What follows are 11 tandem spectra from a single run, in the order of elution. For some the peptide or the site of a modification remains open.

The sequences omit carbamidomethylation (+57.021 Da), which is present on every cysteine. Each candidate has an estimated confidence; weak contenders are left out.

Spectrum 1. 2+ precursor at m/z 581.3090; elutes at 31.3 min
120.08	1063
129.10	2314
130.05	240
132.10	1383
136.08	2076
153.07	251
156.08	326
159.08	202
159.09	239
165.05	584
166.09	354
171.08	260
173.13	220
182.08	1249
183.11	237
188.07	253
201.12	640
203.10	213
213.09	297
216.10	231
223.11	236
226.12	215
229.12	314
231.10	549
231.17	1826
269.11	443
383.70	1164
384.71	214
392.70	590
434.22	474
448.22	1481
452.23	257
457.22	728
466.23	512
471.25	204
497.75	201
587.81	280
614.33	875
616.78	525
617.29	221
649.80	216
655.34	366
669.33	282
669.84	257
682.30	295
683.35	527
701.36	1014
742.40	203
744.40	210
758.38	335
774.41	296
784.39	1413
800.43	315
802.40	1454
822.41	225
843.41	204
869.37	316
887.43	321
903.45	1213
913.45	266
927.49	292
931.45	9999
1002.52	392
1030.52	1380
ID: LREGSASTEVL (very strong)
Mods: none
Molecular formula: C48H84N14O19
Monoisotopic mass: 1160.6037 Da
Matched intensity: 58%
Source protein: U5 small nuclear ribonucleoprotein 200 kDa helicase (SNRNP200, O75643)
Protein's organism: Homo sapiens
Order taken from the database: L1-A6
Ion assignments: 132.10 is y1 | 159.08 is int SA | 201.12 is int EV-CO | 203.10 is int TE-CO | 213.09 is int TE-H2O | 216.10 is int GSA | 229.12 is int EV | 231.10 is int TE | 231.17 is y2 | 392.70 is b8-H2O++ | 457.22 is b9-H2O++ | 466.23 is b9++ | 614.33 is b6 | 683.35 is b7-H2O | 701.36 is b7 | 774.41 is a8 | 784.39 is b8-H2O | 802.40 is b8 | 903.45 is a9 | 913.45 is b9-H2O | 931.45 is b9 | 1002.52 is a10 | 1030.52 is b10

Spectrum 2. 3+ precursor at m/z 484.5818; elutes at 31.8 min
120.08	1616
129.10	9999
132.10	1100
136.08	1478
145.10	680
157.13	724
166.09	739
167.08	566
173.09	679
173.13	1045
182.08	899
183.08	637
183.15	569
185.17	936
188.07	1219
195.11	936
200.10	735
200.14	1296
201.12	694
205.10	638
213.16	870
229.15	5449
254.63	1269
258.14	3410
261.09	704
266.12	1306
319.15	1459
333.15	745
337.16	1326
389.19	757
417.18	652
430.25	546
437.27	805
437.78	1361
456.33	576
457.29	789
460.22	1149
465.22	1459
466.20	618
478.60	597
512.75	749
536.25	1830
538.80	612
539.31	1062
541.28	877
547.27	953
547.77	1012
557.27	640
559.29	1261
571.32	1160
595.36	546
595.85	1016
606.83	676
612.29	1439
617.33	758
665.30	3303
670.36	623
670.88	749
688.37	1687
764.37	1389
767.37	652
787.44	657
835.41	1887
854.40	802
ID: AQHQAEVAKMEPL (very strong)
Mods: none
Molecular formula: C62H102N18O20S
Monoisotopic mass: 1450.7238 Da
Matched intensity: 39%
Source protein: Chloride channel CLIC-like protein 1 (CLCC1, Q96S66)
Protein's organism: Homo sapiens
Order taken from the database: A1-Q2, K9-M10
Ion assignments: 132.10 is y1 | 183.08 is b2-NH3 | 200.10 is b2 | 229.15 is y2 | 319.15 is b3-H2O | 333.15 is b6++ | 337.16 is b3 | 389.19 is int KME | 430.25 is int VAKM | 460.22 is int AKME | 465.22 is b4 | 466.20 is int HQAE | 536.25 is b5 | 547.77 is b10++ | 612.29 is b11++ | 617.33 is y5 | 665.30 is b6 | 670.36 is y6-H2O | 688.37 is y6 | 764.37 is b7 | 787.44 is y7 | 835.41 is b8

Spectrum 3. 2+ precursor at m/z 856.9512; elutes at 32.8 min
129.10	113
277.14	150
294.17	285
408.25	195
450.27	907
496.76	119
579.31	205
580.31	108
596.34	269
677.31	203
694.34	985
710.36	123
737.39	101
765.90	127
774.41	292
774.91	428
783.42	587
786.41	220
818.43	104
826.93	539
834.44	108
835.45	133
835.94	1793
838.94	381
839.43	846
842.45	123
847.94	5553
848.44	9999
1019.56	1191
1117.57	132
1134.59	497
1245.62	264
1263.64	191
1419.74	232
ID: HRREDAARAIAGVSGF (strong)
Mods: none
Molecular formula: C72H117N27O22
Monoisotopic mass: 1711.8866 Da
Matched intensity: 80%
Source protein: Eukaryotic translation initiation factor 3 subunit G (EIF3G, O75821)
Protein's organism: Homo sapiens
Order taken from the database: H1-R2, A6-R8, A9-G15
Ion assignments: 277.14 is b2-NH3 | 294.17 is b2 | 450.27 is b3 | 496.76 is b8++ | 579.31 is b4 | 580.31 is b10-NH3++ | 677.31 is b5-NH3 | 694.34 is b5 | 737.39 is b14-NH3++ | 765.90 is b15-NH3++ | 774.41 is b15++ | 774.91 is b15++ isotope | 847.94 is prec-H2O++ | 848.44 is prec-NH3++ | 1019.56 is y11 | 1117.57 is y12-NH3 | 1134.59 is y12 | 1245.62 is y13-H2O | 1263.64 is y13 | 1419.74 is y14

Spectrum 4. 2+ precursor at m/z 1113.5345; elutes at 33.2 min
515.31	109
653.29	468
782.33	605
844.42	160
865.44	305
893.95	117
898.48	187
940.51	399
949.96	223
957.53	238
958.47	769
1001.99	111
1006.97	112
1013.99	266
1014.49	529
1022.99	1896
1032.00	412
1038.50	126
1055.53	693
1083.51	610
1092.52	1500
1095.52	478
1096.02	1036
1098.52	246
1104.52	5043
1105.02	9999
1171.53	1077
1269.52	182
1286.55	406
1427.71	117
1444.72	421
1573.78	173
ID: GRAGGVSAQRDLFEERGEEY (strong)
Mods: none
Molecular formula: C93H144N30O34
Monoisotopic mass: 2225.0461 Da
Matched intensity: 82%
Source protein: Protein PRRC2B (PRRC2B, Q5JSZ5)
Protein's organism: Homo sapiens
Order taken from the database: G1-R2, A3-R10, L12-E14
Ion assignments: 653.29 is y5 | 782.33 is y6 | 865.44 is b16++ | 893.95 is b17++ | 940.51 is b10 | 949.96 is b18-NH3++ | 958.47 is b18++ | 1006.97 is y18++ | 1013.99 is b19-H2O++ | 1014.49 is b19-NH3++ | 1022.99 is b19++ | 1038.50 is b11-NH3 | 1055.53 is b11 | 1104.52 is prec-H2O++ | 1105.02 is prec-NH3++ | 1171.53 is y9 | 1269.52 is y10-NH3 | 1286.55 is y10 | 1427.71 is b14-NH3 | 1444.72 is b14 | 1573.78 is b15

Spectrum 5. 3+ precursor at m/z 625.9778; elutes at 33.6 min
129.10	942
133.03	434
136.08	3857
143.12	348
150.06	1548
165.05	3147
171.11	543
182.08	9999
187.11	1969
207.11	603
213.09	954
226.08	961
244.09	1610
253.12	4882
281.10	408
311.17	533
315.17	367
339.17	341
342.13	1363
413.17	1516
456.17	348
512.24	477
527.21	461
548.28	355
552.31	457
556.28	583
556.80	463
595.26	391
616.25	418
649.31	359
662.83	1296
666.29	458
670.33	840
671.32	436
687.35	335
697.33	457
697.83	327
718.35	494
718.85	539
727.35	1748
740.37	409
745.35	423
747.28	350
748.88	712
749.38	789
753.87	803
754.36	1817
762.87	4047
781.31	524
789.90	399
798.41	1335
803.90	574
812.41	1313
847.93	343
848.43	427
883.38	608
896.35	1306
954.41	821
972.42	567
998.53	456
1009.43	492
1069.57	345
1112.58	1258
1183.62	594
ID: NGRDLNKSINPDEAVAY (very strong)
Mods: none
Molecular formula: C79H126N24O29
Monoisotopic mass: 1874.9123 Da
Matched intensity: 62%
Order taken from the database: N1-L5, K7-I9, P11-D12
Ion assignments: 136.08 is immonium Y | 143.12 is int AV-CO | 171.11 is int AV | 182.08 is y1 | 213.09 is int PD | 253.12 is y2 | 315.17 is int SIN | 342.13 is int PDE | 413.17 is int PDEA | 456.17 is int NPDE | 512.24 is int PDEAV | 548.28 is b10-NH3++ | 556.28 is b5 | 556.80 is b10++ | 662.83 is b12++ | 670.33 is b6 | 718.35 is b13-H2O++ | 718.85 is b13-NH3++ | 727.35 is b13++ | 753.87 is b14-H2O++ | 754.36 is b14-NH3++ | 762.87 is b14++ | 803.90 is b15-NH3++ | 812.41 is b15++ | 847.93 is b16++ | 848.43 is b16++ isotope | 998.53 is b9 | 1112.58 is b10

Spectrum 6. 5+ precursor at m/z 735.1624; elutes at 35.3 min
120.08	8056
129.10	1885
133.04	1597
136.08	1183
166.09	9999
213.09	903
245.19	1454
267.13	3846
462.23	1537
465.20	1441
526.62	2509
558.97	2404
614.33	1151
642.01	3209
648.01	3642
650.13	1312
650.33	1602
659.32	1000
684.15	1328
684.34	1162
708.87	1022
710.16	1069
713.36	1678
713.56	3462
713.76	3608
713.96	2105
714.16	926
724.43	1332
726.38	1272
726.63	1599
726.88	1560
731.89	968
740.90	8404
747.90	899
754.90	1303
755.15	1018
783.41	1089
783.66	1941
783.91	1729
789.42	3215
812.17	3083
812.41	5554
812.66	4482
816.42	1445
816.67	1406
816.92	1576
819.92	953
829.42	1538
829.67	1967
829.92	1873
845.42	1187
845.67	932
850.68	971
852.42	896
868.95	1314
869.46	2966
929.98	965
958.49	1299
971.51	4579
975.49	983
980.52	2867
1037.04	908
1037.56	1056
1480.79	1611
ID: GMNDKIVIEKQGKGTADETSKSGKQSIAIDDCTF (weak)
Ion assignments: 120.08 is immonium F | 133.04 is immonium C(cam) | 166.09 is y1 | 267.13 is y2 | 659.32 is b6 | 740.90 is b14-H2O++ | 1480.79 is b14-H2O

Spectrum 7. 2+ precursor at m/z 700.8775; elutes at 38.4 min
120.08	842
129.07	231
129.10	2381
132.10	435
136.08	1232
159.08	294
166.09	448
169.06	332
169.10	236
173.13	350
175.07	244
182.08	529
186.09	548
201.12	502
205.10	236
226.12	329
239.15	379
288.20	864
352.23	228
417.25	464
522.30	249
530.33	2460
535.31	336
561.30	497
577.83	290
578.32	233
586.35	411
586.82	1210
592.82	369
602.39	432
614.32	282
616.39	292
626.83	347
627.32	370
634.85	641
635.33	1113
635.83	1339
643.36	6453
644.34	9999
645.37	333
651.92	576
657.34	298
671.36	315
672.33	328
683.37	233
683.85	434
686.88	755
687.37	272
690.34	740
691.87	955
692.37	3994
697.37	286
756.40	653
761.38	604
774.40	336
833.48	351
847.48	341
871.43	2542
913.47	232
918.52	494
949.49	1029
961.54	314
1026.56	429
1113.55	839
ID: DNKLREDLERL (very strong)
Mods: none
Molecular formula: C58H101N19O21
Monoisotopic mass: 1399.7419 Da
Matched intensity: 42%
Source protein: Small ribosomal subunit protein uS13 (RPS18, P62269)
Protein's organism: Homo sapiens
Order taken from the database: L4-R5
Ion assignments: 132.10 is y1 | 288.20 is y2 | 417.25 is y3 | 522.30 is y8++ | 530.33 is y4 | 577.83 is y9-NH3++ | 586.35 is y9++ | 634.85 is y10-NH3++ | 635.33 is b10++ | 643.36 is y10++ | 691.87 is prec-H2O++ | 692.37 is prec-NH3++ | 756.40 is b6 | 774.40 is y6 | 871.43 is b7 | 913.47 is y7-NH3 | 1026.56 is y8-NH3 | 1113.55 is b9

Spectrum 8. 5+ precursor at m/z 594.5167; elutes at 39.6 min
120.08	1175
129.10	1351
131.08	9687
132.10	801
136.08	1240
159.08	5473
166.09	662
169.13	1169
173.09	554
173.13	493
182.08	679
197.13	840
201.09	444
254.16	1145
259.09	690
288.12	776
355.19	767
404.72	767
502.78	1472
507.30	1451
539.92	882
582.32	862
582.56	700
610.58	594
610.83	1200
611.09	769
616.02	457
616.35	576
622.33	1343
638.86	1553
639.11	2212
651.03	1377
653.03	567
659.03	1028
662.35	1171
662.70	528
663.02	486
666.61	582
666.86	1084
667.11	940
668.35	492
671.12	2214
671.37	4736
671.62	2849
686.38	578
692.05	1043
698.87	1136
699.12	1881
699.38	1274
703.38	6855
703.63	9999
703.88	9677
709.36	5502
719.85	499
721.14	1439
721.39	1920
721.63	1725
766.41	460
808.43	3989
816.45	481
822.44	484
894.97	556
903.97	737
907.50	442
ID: SAEELIYPDRRLETKYPVVSDGKRF (strong)
Mods: none
Molecular formula: C133H210N36O41
Monoisotopic mass: 2967.5454 Da
Matched intensity: 33%
Source protein: Procollagen-lysine,2-oxoglutarate 5-dioxygenase 1 (PLOD1, Q02809)
Protein's organism: Homo sapiens
Order taken from the database: S1-A2, E4-D9, R10-Y16, G22-R24
Ion assignments: 120.08 is immonium F | 131.08 is a2 | 136.08 is immonium Y | 159.08 is b2 | 166.09 is y1 | 254.16 is y4++ | 288.12 is b3 | 355.19 is y6++ | 404.72 is y7++ | 502.78 is y9++ | 507.30 is y4 | 622.33 is y5 | 651.03 is y16+++ | 709.36 is y6 | 808.43 is y7 | 907.50 is y8

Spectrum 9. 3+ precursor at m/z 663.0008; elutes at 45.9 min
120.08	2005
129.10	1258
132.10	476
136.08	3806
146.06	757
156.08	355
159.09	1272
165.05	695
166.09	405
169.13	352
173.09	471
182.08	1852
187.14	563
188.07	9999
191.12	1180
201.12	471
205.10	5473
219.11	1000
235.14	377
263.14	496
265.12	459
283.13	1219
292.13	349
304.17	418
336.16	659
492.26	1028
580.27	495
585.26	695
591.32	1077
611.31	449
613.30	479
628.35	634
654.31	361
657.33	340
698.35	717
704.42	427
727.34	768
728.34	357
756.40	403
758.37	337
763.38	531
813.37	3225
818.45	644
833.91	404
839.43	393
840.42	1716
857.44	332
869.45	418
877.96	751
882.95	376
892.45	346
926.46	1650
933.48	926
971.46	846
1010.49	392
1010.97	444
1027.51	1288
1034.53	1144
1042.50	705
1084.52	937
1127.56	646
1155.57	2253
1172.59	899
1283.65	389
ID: (ac)-AERGELDLTGAKQNTGVW (very strong)
Mods: acetylation on the N-terminus
Molecular formula: C85H135N25O30
Monoisotopic mass: 1985.9807 Da
Matched intensity: 32%
Source protein: General transcription factor IIF subunit 2 (GTF2F2, P13984)
Protein's organism: Homo sapiens
Order taken from the database: A1-E5, Q13-N14, T15-G16
Ion assignments: 159.09 is immonium W | 205.10 is y1 | 304.17 is y2 | 585.26 is b5 | 657.33 is prec-NH3+++ | 698.35 is b6 | 763.38 is b14++ | 813.37 is b7 | 833.91 is b16-NH3++ | 882.95 is b17-H2O++ | 926.46 is b8 | 1010.49 is b9-NH3 | 1027.51 is b9 | 1084.52 is b10 | 1127.56 is a11 | 1155.57 is b11 | 1283.65 is b12

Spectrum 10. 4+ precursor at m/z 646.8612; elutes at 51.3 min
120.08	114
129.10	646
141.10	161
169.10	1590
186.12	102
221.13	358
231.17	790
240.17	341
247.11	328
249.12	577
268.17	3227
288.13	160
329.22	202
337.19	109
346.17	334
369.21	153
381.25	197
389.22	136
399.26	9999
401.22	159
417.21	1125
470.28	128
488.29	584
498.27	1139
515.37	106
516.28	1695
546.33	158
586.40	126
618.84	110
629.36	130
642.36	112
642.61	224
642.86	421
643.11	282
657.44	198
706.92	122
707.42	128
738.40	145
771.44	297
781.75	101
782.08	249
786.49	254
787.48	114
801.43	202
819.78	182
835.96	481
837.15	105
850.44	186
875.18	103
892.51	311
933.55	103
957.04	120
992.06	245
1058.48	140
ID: KLMTQAQLEEATRQAVEAAKVRL (strong)
Mods: none
Molecular formula: C110H194N34O35S
Monoisotopic mass: 2583.4167 Da
Matched intensity: 16%
Source protein: Small ribosomal subunit protein mS22 (MRPS22, P82650)
Protein's organism: Homo sapiens
Order taken from the database: K1-L2, M3-Q5, A11-A15, K20-L23
Ion assignments: 329.22 is y6++ | 337.19 is b6++ | 401.22 is b7++ | 470.28 is y9-NH3++ | 515.37 is y4 | 586.40 is y5 | 642.36 is prec-H2O++++ | 642.61 is prec-NH3++++ | 642.86 is prec-NH3++++ isotope | 643.11 is prec-NH3++++ 2nd isotope | 657.44 is y6 | 706.92 is y13++ | 707.42 is y13++ isotope | 771.44 is y14++ | 781.75 is y21+++ | 782.08 is y21+++ isotope | 786.49 is y7 | 801.43 is b7 | 835.96 is y15++ | 850.44 is b15++ | 892.51 is y16++ | 992.06 is y18++

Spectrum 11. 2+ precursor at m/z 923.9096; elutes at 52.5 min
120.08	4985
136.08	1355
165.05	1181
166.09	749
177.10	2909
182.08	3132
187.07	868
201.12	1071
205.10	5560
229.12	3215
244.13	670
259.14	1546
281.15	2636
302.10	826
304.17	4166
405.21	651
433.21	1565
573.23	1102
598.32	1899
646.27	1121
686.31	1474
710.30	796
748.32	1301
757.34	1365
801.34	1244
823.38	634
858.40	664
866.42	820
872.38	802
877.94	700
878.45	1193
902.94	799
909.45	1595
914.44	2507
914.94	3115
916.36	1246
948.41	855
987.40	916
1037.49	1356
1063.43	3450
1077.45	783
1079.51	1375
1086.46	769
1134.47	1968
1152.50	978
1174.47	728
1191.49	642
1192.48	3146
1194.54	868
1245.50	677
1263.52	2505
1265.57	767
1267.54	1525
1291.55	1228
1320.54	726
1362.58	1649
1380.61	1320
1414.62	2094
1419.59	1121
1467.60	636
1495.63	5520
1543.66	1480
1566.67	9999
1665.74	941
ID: GFVEFDDLRDADDAVY (very strong)
Mods: none
Molecular formula: C82H115N19O30
Monoisotopic mass: 1845.8057 Da
Matched intensity: 55%
Source protein: Serine/arginine-rich splicing factor 4 (SRSF4, Q08170)
Protein's organism: Homo sapiens
Order taken from the database: G1-F2, L8-R9
Ion assignments: 120.08 is immonium F | 136.08 is immonium Y | 177.10 is a2 | 182.08 is y1 | 187.07 is int DA | 201.12 is int VE-CO | 205.10 is b2 | 229.12 is int VE | 281.15 is y2 | 302.10 is int DAD | 304.17 is b3 | 405.21 is a4 | 433.21 is b4 | 748.32 is b13++ | 1037.49 is y9 | 1079.51 is b9 | 1194.54 is b10 | 1265.57 is b11 | 1267.54 is y11 | 1380.61 is b12 | 1414.62 is y12 | 1495.63 is b13 | 1543.66 is y13 | 1566.67 is b14 | 1665.74 is b15

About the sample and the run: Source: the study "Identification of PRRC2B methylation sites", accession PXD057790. Sample source (organism): Homo sapiens. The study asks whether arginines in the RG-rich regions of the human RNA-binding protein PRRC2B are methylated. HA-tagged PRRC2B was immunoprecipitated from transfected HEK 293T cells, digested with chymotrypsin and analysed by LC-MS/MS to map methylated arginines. Anti-HA immunoprecipitation from HEK 293T cells; S-trap digestion with chymotrypsin, reduction and alkylation, Oasis HLB cleanup; nanoAcquity nanoLC on Q Exactive Plus, DDA Top10; Proteome Discoverer search for arginine methylation. Conditions of this sample: strain: HEK 293T; extract: chymotrypsin digest. Digestion of the proteins employed chymotrypsin. MS/MS fragmentation: HCD.